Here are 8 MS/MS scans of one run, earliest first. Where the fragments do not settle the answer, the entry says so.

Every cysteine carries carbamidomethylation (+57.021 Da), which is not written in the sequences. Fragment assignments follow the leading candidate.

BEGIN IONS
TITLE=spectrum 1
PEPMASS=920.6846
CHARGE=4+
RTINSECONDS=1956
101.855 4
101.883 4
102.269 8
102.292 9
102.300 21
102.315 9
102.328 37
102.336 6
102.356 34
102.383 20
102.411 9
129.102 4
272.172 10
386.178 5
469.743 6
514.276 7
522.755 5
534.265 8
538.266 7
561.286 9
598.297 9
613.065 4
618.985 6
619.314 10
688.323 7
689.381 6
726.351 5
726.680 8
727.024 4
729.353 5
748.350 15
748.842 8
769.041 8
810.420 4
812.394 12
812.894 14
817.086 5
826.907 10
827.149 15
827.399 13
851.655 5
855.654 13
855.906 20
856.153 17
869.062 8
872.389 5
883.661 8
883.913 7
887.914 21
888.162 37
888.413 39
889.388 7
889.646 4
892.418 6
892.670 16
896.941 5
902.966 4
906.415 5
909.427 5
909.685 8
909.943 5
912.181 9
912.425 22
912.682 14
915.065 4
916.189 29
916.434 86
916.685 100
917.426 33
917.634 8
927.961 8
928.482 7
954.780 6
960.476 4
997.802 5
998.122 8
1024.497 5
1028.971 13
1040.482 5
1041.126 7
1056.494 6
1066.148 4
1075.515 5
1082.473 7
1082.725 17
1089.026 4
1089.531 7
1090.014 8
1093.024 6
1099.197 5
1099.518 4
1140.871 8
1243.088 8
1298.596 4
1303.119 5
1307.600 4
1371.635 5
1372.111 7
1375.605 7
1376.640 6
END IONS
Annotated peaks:
561.286  y5+
689.381  y6+ +K
1075.515  y9+ +EQE
538.266  y9++
688.323  y12++ +GQD
1028.971  y18++
1093.024  y19++ +K
1243.088  y22++ +GQD
1371.635  y24++ +EQ
386.178  b3+ +NRD
514.276  b4+ +K
810.420  b7+ +PAQ
469.743  b8++ +Q
534.265  b9++ +E
598.297  b10++ +Q
748.350  b13++ +GQD
812.394  b14++ +K
960.476  b17++ +PAQ
1024.497  b18++ +Q
1089.026  b19++ +E
726.351  b19+++
769.041  b20+++ +Q
1303.119  b23++ +GQD
869.062  b23+++
954.780  b25+++ +EQ
997.802  b26+++ +E
1040.482  b27+++ +K
928.482  y8-H2O+
872.389  y15-NH3++
1298.596  y23-NH3++
887.914  b16-NH3++
916.189  precursor-H2O++++
916.434  precursor-NH3++++
726.680  b19+++ isotope
812.894  b14++ isotope
888.413  b16-NH3++ isotope
916.685  precursor-NH3++++ isotope
1089.531  b19++ isotope
Peptide: NRDKPAQQEQGQDKPAQQEQGQDEQEKGKDEL
Match confidence: firm, 99%
Also possible: none found

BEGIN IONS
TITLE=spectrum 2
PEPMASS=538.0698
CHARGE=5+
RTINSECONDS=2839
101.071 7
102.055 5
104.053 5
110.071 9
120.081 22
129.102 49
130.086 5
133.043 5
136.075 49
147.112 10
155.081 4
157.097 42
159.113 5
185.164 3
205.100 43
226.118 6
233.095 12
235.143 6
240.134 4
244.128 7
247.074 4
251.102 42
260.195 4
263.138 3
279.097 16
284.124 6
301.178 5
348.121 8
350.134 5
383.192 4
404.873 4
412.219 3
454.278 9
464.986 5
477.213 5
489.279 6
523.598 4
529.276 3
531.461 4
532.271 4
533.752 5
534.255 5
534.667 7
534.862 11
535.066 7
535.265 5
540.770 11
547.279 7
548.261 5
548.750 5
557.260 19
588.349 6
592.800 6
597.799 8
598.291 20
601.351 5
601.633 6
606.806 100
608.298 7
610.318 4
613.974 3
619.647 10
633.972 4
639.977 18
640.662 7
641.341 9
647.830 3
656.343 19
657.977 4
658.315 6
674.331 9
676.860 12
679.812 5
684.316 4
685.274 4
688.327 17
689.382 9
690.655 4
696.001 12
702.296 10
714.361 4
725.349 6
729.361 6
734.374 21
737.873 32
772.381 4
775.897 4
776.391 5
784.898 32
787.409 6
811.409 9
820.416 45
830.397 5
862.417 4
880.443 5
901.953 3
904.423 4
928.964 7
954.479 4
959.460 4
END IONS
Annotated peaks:
147.112  y1+ +K
260.195  y2+ +L
454.278  y4+ +GH
601.351  y5+ +F
301.178  y5++
959.460  y8+ +DEN
656.343  y11++ +VPR
787.409  y13++ +VY
880.443  y15++ +GE
928.964  y16++ +P
619.647  y16+++
734.374  y19+++ +SEK
772.381  y20+++ +N
244.128  b2+ +KD
702.296  b6+
830.397  b7+ +K
557.260  b10++ +PGE
606.806  b11++ +V
404.873  b11+++
688.327  b12++ +Y
737.873  b13++ +V
657.977  b17+++
696.001  b18+++ +N
129.102  y1-H2O+
130.086  y1-NH3+
647.830  y11-NH3++
226.118  b2-H2O+
685.274  b6-NH3+
548.261  b10-H2O++
548.750  b10-NH3++
597.799  b11-H2O++
598.291  b11-NH3++
679.812  b12-NH3++
729.361  b13-NH3++
534.667  precursor-NH3^5
155.081  internal PG
235.143  internal VY-CO
263.138  internal VY
284.124  internal PGE
383.192  internal PGEV
412.219  internal EKPG
101.071  imm(Q)
102.055  imm(E)
110.071  imm(H)
120.081  imm(F)
136.075  imm(Y)
658.315  b17+++ isotope
Peptide: KDQNSEKPGEVYVPRDENFGHLK
Match confidence: firm, 99%
Also possible: none found

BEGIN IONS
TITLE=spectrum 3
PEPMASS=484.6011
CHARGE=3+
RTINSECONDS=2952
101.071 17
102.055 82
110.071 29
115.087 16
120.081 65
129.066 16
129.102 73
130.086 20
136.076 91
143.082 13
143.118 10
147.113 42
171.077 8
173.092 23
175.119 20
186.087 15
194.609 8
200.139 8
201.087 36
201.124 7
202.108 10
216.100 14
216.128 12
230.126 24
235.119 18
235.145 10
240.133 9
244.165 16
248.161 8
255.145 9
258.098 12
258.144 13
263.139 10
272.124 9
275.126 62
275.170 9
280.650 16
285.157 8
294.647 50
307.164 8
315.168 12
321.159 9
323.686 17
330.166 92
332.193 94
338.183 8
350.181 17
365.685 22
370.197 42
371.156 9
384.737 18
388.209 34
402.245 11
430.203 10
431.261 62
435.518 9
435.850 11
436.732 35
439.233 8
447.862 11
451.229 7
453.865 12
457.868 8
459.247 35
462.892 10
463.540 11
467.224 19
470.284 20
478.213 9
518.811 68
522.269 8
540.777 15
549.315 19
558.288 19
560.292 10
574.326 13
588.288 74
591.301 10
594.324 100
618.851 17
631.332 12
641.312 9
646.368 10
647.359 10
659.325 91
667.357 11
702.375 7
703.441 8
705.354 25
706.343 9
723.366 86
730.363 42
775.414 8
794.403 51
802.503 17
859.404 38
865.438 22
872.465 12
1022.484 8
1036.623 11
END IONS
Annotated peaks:
147.113  y1+ +K
248.161  y2+ +T
703.441  y6+
802.503  y7+ +V
470.284  y8++ +H
1036.623  y9+ +P
518.811  y9++
618.851  y11++ +AE
216.100  b2+ +TN
129.102  y1-H2O+
130.086  y1-NH3+
574.326  y10-H2O++
667.357  y12-NH3++
859.404  b8-H2O+
430.203  b8-H2O++
101.071  imm(Q)
102.055  imm(E)
110.071  imm(H)
Peptide: TNAEPHVQLLTTK
Match confidence: good, 90%
Also possible: none found
Looks chimeric with: HHLAEAAEYVGQK (3+), giving b2+ 275.126, y2+ 275.170, y3+ 332.193, b3+ 388.209, y4+ 431.261, b4+ 459.247, b5+ 588.288, y5+ 594.324, b6+ 659.325, y6+ 723.366, b7+ 730.363, y7+ 794.403, y8+ 865.438

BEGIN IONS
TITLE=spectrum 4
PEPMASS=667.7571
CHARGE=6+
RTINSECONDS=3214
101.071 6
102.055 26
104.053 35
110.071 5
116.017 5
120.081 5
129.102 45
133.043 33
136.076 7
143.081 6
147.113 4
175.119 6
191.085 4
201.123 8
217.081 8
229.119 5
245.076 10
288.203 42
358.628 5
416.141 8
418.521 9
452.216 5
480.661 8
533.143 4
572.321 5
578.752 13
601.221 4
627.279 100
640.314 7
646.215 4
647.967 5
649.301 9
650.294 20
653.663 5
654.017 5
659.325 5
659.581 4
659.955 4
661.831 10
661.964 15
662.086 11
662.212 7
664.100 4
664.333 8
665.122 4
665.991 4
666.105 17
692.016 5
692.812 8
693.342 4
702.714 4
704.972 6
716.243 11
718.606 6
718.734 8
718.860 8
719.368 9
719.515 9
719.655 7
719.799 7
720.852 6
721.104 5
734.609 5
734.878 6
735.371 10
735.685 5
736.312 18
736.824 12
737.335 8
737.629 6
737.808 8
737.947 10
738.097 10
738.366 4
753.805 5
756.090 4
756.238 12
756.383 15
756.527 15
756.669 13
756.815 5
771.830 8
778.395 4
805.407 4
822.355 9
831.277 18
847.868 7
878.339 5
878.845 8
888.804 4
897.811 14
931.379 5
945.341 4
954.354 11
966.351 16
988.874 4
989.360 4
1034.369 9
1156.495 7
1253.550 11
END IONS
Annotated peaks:
175.119  y1+ +R
288.203  y2+ +I
931.379  y7+
1156.495  y9+ +PQ
578.752  y9++
1253.550  y10+ +P
627.279  y10++
418.521  y10+++
736.312  y12++ +SM
771.830  y13++ +A
822.355  y14++ +T
601.221  b6+
716.243  b7+ +D
358.628  b7++
831.277  b8+ +D
416.141  b8++
480.661  b9++ +E
897.811  b16++
954.354  b17++ +L
1034.369  b18++ +C
888.804  b16-H2O++
945.341  b17-H2O++
533.143  internal PCCD
101.071  imm(Q)
102.055  imm(E)
104.053  imm(M)
110.071  imm(H)
133.043  imm(C(cam))
Peptide: SDHSSSDDESSKPCCDLCMCTASMPPQCHCADIR
Match confidence: good, 90%
Also possible: none found

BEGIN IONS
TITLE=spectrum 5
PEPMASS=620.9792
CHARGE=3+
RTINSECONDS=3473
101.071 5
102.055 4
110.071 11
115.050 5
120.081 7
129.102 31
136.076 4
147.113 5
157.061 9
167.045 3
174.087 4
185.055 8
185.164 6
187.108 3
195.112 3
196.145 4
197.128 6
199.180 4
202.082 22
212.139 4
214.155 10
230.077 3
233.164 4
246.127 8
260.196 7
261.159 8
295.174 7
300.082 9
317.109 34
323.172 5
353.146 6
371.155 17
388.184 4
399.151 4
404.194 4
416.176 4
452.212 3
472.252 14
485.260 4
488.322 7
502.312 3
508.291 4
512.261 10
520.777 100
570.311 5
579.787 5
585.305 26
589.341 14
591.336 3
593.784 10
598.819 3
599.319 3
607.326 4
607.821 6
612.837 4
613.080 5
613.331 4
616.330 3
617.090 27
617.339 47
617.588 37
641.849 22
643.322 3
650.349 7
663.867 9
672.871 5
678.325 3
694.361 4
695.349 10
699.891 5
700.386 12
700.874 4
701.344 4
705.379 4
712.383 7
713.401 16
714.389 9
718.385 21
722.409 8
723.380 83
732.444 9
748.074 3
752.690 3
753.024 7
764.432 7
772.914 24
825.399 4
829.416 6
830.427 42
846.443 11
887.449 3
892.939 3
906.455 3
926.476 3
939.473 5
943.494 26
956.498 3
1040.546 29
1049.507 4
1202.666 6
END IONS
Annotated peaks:
147.113  y1+ +K
260.196  y2+ +L
585.305  y10++
641.849  y11++ +L
723.380  y12++ +Y
772.914  y13++ +V
830.427  y14++ +D
887.449  y15++ +N
202.082  b2+ +SN
317.109  b3+ +D
416.176  b4+ +V
129.102  y1-H2O+
185.055  b2-NH3+
300.082  b3-NH3+
399.151  b4-NH3+
174.087  a2+
388.184  a4+
102.055  imm(E)
110.071  imm(H)
120.081  imm(F)
136.076  imm(Y)
Peptide: SNDVYLPRDEAFGHLK
Match confidence: firm, 99%
Also possible: none found

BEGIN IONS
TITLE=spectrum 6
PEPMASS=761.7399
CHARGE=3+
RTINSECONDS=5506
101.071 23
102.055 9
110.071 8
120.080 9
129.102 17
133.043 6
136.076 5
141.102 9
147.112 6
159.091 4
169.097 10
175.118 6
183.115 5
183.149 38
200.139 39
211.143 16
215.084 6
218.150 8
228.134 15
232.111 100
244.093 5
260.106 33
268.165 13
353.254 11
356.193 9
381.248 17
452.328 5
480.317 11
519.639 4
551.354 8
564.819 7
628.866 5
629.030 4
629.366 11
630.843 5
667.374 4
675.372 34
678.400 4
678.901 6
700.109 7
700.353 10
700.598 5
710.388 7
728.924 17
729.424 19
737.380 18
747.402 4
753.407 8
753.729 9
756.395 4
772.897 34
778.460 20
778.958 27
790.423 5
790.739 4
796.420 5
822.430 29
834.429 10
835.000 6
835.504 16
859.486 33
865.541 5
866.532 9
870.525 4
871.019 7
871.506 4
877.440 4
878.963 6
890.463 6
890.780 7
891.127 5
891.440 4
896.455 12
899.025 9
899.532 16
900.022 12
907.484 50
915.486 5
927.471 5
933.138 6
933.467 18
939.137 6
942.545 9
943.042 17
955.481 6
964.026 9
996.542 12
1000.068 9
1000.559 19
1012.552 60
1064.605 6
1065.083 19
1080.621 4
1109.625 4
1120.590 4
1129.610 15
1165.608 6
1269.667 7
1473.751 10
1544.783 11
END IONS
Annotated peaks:
147.112  y1+ +K
218.150  y2+ +A
859.486  y9+
996.542  y10+ +H
1109.625  y11+ +I
1269.667  y12+ +C
1473.751  y14+ +GF
737.380  y14++
1544.783  y15+ +A
772.897  y15++
822.430  y16++ +V
907.484  y18++ +GL
964.026  y19++ +I
1012.552  y20++ +P
675.372  y20+++
260.106  b2+ +CV
129.102  y1-H2O+
200.139  y2-H2O+
700.353  y13-NH3++
133.043  a1+
232.111  a2+
228.134  internal VAG
268.165  internal PIG
381.248  internal PIGL
480.317  internal PIGLV
551.354  internal PIGLVA
110.071  imm(H)
120.080  imm(F)
Peptide: CVPIGLVAGFCIHPTGLSSVAK
Match confidence: firm, 99%
Also possible: none found

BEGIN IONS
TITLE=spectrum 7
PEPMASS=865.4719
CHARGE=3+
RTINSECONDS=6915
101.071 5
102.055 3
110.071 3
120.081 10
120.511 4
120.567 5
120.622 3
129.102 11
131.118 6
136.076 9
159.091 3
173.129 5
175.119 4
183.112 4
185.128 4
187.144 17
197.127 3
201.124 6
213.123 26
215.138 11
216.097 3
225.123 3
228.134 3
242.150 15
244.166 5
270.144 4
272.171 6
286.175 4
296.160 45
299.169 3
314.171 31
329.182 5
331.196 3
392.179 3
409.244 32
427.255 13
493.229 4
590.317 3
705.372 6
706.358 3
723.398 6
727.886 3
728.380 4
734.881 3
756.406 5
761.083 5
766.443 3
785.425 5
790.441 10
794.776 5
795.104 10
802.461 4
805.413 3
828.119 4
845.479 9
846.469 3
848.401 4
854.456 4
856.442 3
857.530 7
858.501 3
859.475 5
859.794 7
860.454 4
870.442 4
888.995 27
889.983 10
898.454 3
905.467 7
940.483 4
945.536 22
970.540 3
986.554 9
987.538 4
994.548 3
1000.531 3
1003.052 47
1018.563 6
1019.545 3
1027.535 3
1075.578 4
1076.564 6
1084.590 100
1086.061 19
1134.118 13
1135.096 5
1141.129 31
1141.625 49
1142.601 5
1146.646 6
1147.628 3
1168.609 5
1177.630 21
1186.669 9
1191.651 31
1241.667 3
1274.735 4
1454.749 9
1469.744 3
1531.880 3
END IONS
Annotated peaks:
175.119  y1+ +R
272.171  y2+ +P
790.441  y6+
1018.563  y8+ +LD
1146.646  y9+ +K
1274.735  y10+ +K
1531.880  y13+ +SGL
766.443  y13++
888.995  y16++ +SSA
945.536  y17++ +L
1003.052  y18++ +D
1084.590  y19++ +Y
1141.129  y20++ +L
761.083  y20+++
1191.651  y21++ +T
213.123  b2+ +[Acetyl]-AV
314.171  b3+ +T
427.255  b4+ +L
590.317  b5+ +Y
905.467  b8+ +DLS
845.479  b16++
994.548  y18-NH3++
1075.578  y19-H2O++
296.160  b3-H2O+
409.244  b4-H2O+
185.128  a2+
286.175  a3+
859.475  precursor-H2O+++
859.794  precursor-NH3+++
173.129  internal VT-CO
183.112  internal VT-H2O
187.144  internal TL-CO
197.127  internal TL-H2O
201.124  internal VT
215.138  internal TL
216.097  internal ASG
392.179  internal LYD
493.229  internal TLYD
102.055  imm(E)
136.076  imm(Y)
1141.625  y20++ isotope
Peptide: [Acetyl]-AVTLYDLSSASGLKKLDEYLLPR
Match confidence: firm, 99%
Also possible: none found
Looks chimeric with: LQSPDDERKQIVTVEGGLSVISPK (3+), giving b2+ 242.150, y2+ 244.166, b3+ 329.182, y3+ 331.196, y10+ 986.554, y12+ 1186.669

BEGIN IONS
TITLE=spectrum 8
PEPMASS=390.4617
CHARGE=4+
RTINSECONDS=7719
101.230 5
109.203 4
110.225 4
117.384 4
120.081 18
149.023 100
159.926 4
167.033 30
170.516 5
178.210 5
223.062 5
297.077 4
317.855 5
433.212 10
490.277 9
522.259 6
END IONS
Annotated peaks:
433.212  y4+
490.277  b8++
120.081  imm(F)
Peptide: HKNKNPFLFGSNR
Match confidence: tentative, 60%
Also possible: none found

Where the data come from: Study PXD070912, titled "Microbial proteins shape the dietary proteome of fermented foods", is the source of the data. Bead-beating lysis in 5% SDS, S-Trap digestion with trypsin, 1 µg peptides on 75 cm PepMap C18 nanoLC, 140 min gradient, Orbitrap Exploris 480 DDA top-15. Sample details: material: tempeh; extract: SDS lysate, S-Trap tryptic peptides. Digest: trypsin. Instrument: Orbitrap Exploris 480; fragmentation: HCD.